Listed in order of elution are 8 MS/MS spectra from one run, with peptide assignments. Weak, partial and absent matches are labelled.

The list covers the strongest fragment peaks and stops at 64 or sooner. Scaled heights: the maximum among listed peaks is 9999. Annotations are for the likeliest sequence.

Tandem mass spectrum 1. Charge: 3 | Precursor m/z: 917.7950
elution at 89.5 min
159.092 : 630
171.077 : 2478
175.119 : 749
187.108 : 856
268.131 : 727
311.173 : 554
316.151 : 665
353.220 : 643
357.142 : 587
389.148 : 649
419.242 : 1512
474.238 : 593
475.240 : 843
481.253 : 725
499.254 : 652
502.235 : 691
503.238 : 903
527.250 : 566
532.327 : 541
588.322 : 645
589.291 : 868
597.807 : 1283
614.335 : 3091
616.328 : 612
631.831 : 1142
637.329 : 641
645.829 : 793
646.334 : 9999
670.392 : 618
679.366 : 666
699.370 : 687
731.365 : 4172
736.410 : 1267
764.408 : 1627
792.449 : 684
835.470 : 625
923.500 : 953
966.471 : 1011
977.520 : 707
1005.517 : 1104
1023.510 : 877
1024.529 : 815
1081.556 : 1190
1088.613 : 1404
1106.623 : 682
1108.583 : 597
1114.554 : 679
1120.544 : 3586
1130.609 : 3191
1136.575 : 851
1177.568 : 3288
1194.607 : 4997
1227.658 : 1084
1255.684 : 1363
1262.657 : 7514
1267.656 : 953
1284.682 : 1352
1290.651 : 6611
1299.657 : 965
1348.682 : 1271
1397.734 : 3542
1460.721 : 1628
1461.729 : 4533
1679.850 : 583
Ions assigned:
m/z 175.12: y1 +R
m/z 419.24: y3 +PF
m/z 532.33: y4 +L
m/z 679.37: y5 +M[Oxidation]
m/z 792.45: y6 +L
m/z 1024.53: y8 +TM
m/z 1081.56: y9 +G
m/z 1194.61: y10 +P[Oxidation]
m/z 597.81: y10^2+
m/z 646.33: y11^2+ +P
m/z 1348.68: y12 +G
m/z 1461.73: y13 +P[Oxidation]
m/z 731.37: y13^2+
m/z 171.08: b2 +GP[Oxidation]
m/z 268.13: b3 +P
m/z 481.25: b5 +GR
m/z 764.41: b8 +P[Oxidation]GL
m/z 1005.52: b11 +P[Oxidation]GA
m/z 1120.54: b12 +D
m/z 1177.57: b13 +G
m/z 589.29: b13^2+
m/z 1290.65: b14 +L
m/z 645.83: b14^2+
m/z 1460.72: b16 +P[Oxidation]G
m/z 1130.61: y10-CH4SO
m/z 1227.66: y11-CH4SO
m/z 614.34: y11-CH4SO^2+
m/z 637.33: y11-H2O^2+
m/z 1284.68: y12-CH4SO
m/z 1397.73: y13-CH4SO
m/z 699.37: y13-CH4SO^2+
m/z 736.41: a8
m/z 977.52: a11
m/z 1262.66: a14
m/z 357.14: int. P[Oxidation]GAD
m/z 527.25: int. P[Oxidation]GADGL
Candidate peptides: {"GP[Oxidation]PGRP[Oxidation]GLP[Oxidation]GADGLP[Oxidation]GPP[Oxidation]GTMLM[Oxidation]LPFR": 0.40, "GPP[Oxidation]GRP[Oxidation]GLP[Oxidation]GADGLP[Oxidation]GPP[Oxidation]GTMLM[Oxidation]LPFR": 0.30, "none of these": 0.30}
Same sequence; the site is what is uncertain.
Precursor neutral mass: 2750.363 Da

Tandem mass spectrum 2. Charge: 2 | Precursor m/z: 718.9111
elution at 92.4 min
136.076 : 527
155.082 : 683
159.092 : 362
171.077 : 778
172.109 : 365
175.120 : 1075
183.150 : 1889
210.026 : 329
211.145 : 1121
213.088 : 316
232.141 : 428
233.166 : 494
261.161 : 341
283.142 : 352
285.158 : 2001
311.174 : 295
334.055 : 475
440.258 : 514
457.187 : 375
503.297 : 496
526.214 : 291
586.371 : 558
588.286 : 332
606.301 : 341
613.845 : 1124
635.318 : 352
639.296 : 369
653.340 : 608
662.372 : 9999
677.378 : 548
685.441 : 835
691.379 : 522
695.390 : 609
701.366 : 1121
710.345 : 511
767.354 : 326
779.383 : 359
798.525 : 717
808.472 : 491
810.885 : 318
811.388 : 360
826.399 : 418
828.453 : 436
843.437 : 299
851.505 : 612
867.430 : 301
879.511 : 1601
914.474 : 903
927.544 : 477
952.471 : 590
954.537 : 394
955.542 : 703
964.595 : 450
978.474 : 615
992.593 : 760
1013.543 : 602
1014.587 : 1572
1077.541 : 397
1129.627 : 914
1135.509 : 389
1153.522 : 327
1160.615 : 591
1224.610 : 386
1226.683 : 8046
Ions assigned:
m/z 175.12: y1 +R
m/z 586.37: y5
m/z 685.44: y6 +V
m/z 798.53: y7 +L
m/z 1129.63: y10 +N[Deamidated]SE
m/z 1226.68: y11 +P
m/z 613.85: y11^2+
m/z 662.37: y12^2+ +P
m/z 211.15: b2 +LP
m/z 639.30: b6
m/z 183.15: a2
m/z 213.09: int. PN[Deamidated]
m/z 526.21: int. PPN[Deamidated]SE
Candidate peptides: {"LPPN[Deamidated]SELVQAVLR": 0.99}
PTMs: deamidation on N4 | Cleavages seen: 7 of 12 | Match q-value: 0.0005 | Precursor neutral mass: 1435.808 Da | Order not shown by the fragments: N4-E6, Q9-L12

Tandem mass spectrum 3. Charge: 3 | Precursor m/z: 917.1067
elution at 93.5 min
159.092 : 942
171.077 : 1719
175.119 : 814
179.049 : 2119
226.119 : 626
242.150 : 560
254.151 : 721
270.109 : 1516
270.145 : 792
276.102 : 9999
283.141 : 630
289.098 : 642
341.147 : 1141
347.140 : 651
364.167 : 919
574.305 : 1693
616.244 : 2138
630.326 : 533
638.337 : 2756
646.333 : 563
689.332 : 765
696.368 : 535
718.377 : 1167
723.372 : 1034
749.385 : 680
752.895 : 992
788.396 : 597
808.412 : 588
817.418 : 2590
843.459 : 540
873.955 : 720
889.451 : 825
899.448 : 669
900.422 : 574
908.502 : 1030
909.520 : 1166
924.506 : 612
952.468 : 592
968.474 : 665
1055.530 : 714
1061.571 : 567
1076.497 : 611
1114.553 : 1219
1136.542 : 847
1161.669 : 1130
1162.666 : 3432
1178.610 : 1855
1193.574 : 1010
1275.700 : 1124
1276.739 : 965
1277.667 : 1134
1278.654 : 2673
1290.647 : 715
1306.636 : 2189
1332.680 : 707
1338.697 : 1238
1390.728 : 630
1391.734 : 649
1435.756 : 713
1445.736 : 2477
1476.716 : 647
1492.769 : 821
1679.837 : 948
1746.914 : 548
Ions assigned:
m/z 179.05: y1 +C[Carbamidomethyl]
m/z 276.10: y2 +P
m/z 347.14: y3 +A
m/z 616.24: y6 +PGD
m/z 1061.57: b10
m/z 1277.67: b12 +TD
m/z 1390.73: b13 +I
m/z 752.90: b14^2+ +N
m/z 817.42: b15^2+ +E
m/z 1746.91: b16 +L
m/z 873.96: b16^2+
m/z 254.15: b3-H2O
m/z 843.46: b8-H2O
m/z 630.33: b12-H2O^2+
m/z 808.41: b15-H2O^2+
m/z 1193.57: b23-NH3^2+
m/z 226.12: int. GAP
m/z 270.11: int. PGD
m/z 283.14: int. GAPG
m/z 289.10: int. C[Carbamidomethyl]GA
m/z 341.15: int. APGD
m/z 1391.73: b13 isotope
Candidate peptides: {"LSAHTHTLSLTDINELVC[Carbamidomethyl]GAPGDAPC[Carbamidomethyl]": 0.90}
PTMs: carbamidomethylation on C18 and carbamidomethylation on C26 | Cleavages seen: 10 of 25 | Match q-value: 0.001 | Source protein: Laminin subunit beta-2 (LAMB2, P55268) | Precursor neutral mass: 2748.298 Da | Termini: one end was not made by the enzyme | Order not shown by the fragments: L1-L10, T11-D12, V17-A20, P21-D23

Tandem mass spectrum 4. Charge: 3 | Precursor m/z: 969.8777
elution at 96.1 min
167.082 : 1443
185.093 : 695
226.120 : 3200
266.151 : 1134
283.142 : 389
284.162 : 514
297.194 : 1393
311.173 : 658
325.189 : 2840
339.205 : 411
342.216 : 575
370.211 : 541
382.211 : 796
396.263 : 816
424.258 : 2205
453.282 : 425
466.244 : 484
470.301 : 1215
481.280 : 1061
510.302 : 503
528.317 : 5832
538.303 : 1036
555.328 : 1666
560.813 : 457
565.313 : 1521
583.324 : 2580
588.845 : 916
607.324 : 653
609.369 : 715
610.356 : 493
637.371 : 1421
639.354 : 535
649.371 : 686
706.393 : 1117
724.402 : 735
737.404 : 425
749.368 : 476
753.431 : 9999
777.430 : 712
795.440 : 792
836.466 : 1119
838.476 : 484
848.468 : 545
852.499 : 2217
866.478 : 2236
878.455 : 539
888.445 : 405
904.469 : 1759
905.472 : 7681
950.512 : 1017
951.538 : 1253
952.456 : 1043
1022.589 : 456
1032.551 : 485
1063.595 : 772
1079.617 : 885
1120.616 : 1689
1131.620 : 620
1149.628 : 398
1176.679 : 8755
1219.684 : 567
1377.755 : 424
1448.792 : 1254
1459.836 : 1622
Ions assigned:
m/z 528.32: y6
m/z 753.43: y8 +PQ
m/z 852.50: y9 +V
m/z 1079.62: y12 +GAV
m/z 1176.68: y13 +P
m/z 588.85: y13^2+
m/z 1459.84: y16 +PSV
m/z 370.21: b5
m/z 583.32: b8 +GGV
m/z 737.40: b10 +PG
m/z 836.47: b11 +V
m/z 950.51: b13 +GG
m/z 1063.60: b14 +L
m/z 1120.62: b15 +G
m/z 1219.68: b16 +V
m/z 1377.76: b18 +SA
m/z 1448.79: b19 +A
m/z 639.35: y7-NH3
m/z 466.24: b7-H2O
m/z 565.31: b8-H2O
m/z 342.22: a5
m/z 555.33: a8
m/z 167.08: int. PS-H2O
m/z 185.09: int. PS
m/z 226.12: int. PQ
m/z 266.15: int. PSV-H2O
m/z 283.14: int. QPG
m/z 284.16: int. PSV
m/z 311.17: int. GGVP
m/z 325.19: int. VPQ
m/z 382.21: int. PGAGV
m/z 424.26: int. VVPQ
m/z 481.28: int. PGVGGL
Candidate peptides: {"AGAGLGGVPGVGGLGVSAAPSVPGAVVPQPGAGVK": 0.90}
PTMs: none | Cleavages seen: 15 of 34 | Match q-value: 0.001 | Source protein: Isoform 5 of Elastin (ELN, P15502-5) | Precursor neutral mass: 2906.611 Da | Order not shown by the fragments: A1-L5, G6-V8, P9-G10, S17-A18, P20-V22, G24-V26, P28-Q29, P30-K35

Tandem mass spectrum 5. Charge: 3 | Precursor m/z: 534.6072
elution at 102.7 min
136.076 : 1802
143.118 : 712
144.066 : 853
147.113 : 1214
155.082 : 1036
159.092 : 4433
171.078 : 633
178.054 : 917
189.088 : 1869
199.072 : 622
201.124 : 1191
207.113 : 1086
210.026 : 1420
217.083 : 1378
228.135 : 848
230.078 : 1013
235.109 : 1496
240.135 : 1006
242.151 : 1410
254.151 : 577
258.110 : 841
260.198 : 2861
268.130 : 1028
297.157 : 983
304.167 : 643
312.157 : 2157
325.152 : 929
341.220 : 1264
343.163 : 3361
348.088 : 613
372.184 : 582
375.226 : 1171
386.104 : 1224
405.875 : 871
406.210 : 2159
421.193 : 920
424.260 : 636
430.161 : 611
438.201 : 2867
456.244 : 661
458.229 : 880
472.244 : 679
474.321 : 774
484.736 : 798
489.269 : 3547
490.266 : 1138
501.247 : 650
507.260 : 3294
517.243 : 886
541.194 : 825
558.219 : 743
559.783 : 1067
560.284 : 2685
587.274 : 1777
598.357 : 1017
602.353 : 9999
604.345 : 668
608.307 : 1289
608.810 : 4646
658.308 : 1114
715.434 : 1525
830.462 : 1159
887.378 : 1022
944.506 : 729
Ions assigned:
m/z 147.11: y1 +K
m/z 260.20: y2 +L
m/z 375.23: y3 +N[Deamidated]
m/z 489.27: y4 +N
m/z 602.35: y5 +L
m/z 715.43: y6 +I
m/z 830.46: y7 +D
m/z 944.51: y8 +N
m/z 217.08: b2 +DT
m/z 458.23: b4 +LQ
m/z 587.27: b5 +E
m/z 658.31: b6 +A
m/z 887.38: b8 +ND
m/z 472.24: y4-NH3
m/z 199.07: b2-H2O
m/z 312.16: b3-H2O
m/z 189.09: a2
m/z 341.22: int. ILN
m/z 343.16: int. NDI
m/z 430.16: int. EAND
m/z 456.24: int. NDIL
Candidate peptides: {"DTLQEANDILNN[Deamidated]LK": 0.95}
PTMs: deamidation on N12 | Cleavages seen: 11 of 13 | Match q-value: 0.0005 | Source protein: Laminin subunit gamma-1 (LAMC1, P11047) | Precursor neutral mass: 1600.800 Da | Order not shown by the fragments: D1-T2, L3-Q4

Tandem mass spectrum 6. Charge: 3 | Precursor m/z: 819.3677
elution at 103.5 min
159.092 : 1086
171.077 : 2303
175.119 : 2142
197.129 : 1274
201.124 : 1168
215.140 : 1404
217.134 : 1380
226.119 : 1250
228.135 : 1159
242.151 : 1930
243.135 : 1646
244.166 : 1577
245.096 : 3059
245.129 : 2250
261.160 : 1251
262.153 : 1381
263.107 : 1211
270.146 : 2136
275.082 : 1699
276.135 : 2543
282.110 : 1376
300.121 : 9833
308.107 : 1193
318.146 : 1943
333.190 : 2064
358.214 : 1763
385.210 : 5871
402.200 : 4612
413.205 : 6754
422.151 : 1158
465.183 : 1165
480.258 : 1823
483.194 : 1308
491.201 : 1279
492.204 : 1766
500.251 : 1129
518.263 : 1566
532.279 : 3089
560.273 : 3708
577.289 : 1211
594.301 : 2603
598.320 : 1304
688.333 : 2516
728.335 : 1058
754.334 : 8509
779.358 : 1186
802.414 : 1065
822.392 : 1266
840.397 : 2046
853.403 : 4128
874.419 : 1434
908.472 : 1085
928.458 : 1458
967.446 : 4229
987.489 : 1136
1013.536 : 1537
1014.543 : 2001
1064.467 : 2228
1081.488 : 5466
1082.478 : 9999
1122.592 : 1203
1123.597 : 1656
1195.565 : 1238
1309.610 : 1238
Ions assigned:
m/z 175.12: y1 +R
m/z 262.15: y2 +S
m/z 333.19: y3 +A
m/z 480.26: y4 +F
m/z 594.30: y5 +N
m/z 754.33: y6 +C[Carbamidomethyl]
m/z 853.40: y7 +V
m/z 967.45: y8 +N
m/z 1082.48: y9 +N[Deamidated]
m/z 1195.57: y10 +I
m/z 1309.61: y11 +N
m/z 483.19: b4
m/z 840.40: b7 +PFL
m/z 245.13: y2-NH3
m/z 1064.47: y9-H2O
m/z 318.15: b3-H2O
m/z 465.18: b4-H2O
m/z 822.39: b7-H2O
m/z 358.21: int. PFL
m/z 422.15: int. FC[Carbamidomethyl]N
m/z 779.36: int. PFLFC[Carbamidomethyl]N
Candidate peptides: {"FSTM[Oxidation]PFLFC[Carbamidomethyl]NIN[Deamidated]NVC[Carbamidomethyl]NFASR": 0.70, "FSTM[Oxidation]PFLFC[Carbamidomethyl]N[Deamidated]INNVC[Carbamidomethyl]NFASR": 0.20}
Same sequence; the site is what is uncertain.
Source protein: Collagen alpha-1(IV) chain (COL4A1, P02462) | Precursor neutral mass: 2455.081 Da

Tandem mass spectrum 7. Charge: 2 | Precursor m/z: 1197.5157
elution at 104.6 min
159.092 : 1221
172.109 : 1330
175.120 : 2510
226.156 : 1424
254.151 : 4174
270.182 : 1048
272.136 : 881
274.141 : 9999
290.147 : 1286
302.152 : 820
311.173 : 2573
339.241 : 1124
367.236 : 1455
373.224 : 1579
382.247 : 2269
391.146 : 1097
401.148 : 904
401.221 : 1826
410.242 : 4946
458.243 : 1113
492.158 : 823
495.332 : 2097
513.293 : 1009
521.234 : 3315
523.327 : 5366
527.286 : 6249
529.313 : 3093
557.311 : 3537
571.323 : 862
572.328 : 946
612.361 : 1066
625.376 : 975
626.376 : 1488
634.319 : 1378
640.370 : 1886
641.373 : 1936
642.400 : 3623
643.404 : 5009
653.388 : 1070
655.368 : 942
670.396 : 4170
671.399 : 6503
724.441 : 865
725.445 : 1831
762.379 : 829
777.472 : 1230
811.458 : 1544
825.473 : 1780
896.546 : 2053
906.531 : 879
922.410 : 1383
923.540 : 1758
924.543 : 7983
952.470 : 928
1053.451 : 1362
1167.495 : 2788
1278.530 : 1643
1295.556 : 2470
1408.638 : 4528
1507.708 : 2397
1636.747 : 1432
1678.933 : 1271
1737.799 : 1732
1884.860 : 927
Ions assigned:
m/z 175.12: y1 +R
m/z 290.15: y2 +N[Deamidated]
m/z 521.23: y5 +GSS
m/z 634.32: y6 +I
m/z 762.38: y7 +Q
m/z 922.41: y8 +C[Carbamidomethyl]
m/z 1053.45: y9 +M
m/z 1167.50: y10 +N
m/z 1295.56: y11 +Q
m/z 1408.64: y12 +L
m/z 1507.71: y13 +V
m/z 1636.75: y14 +E
m/z 1737.80: y15 +T
m/z 1884.86: y16 +F
m/z 272.14: y2-H2O
m/z 1278.53: y11-NH3
m/z 492.16: b4-H2O
Candidate peptides: {"EGYC[Carbamidomethyl]FTEVLQNMC[Carbamidomethyl]QIGSSN[Deamidated]R": 0.95}
PTMs: carbamidomethylation on C4, carbamidomethylation on C13 and deamidation on N19 | Cleavages seen: 14 of 19 | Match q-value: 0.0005 | Source protein: Fibrillin-1 (FBN1, P35555) | Precursor neutral mass: 2393.017 Da | Order not shown by the fragments: E1-C4, G16-S18

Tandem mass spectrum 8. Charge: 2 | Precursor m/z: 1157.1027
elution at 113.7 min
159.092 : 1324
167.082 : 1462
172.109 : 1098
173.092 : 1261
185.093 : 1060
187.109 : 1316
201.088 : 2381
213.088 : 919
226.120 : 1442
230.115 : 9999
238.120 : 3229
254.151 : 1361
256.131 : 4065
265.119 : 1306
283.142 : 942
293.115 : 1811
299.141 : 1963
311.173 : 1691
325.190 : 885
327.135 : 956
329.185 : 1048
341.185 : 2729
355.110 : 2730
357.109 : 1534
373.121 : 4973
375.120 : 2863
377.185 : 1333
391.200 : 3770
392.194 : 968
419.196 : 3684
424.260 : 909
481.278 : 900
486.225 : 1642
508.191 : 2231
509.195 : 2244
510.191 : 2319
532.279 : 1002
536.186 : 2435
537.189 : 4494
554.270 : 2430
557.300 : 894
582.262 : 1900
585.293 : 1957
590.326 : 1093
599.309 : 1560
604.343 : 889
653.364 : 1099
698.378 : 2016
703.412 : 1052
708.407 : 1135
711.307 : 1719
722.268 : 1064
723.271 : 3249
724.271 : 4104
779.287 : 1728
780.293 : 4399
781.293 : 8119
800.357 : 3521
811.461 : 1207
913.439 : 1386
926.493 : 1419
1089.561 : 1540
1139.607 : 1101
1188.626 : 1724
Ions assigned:
m/z 800.36: y7
m/z 913.44: y8 +L
m/z 486.23: b5
m/z 585.29: b6 +V
m/z 698.38: b7 +L
m/z 811.46: b8 +L
m/z 926.49: b9 +D
m/z 1089.56: b10 +Y
m/z 1188.63: b11 +V
m/z 201.09: y2-H2O
m/z 557.30: a6
Candidate peptides: {"VEAEGVLLDYVVLLPSAYYEA": 0.90}
PTMs: none | Cleavages seen: 9 of 20 | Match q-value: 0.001 | Source protein: Laminin subunit alpha-5 (LAMA5, O15230) | Precursor neutral mass: 2312.191 Da | Termini: one end was not made by the enzyme | Order not shown by the fragments: V1-G5, V12-L13, P15-A21

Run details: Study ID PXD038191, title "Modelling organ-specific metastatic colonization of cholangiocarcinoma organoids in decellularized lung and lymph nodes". The sample comes from Homo sapiens. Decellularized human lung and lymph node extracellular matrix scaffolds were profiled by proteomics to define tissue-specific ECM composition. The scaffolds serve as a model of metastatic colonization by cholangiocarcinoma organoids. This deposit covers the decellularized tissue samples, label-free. Sample conditions: material: decellularized lung tissue. Peptides were generated by digestion with trypsin. Acquisition details: instrument Orbitrap Fusion Lumos, fragmentation HCD.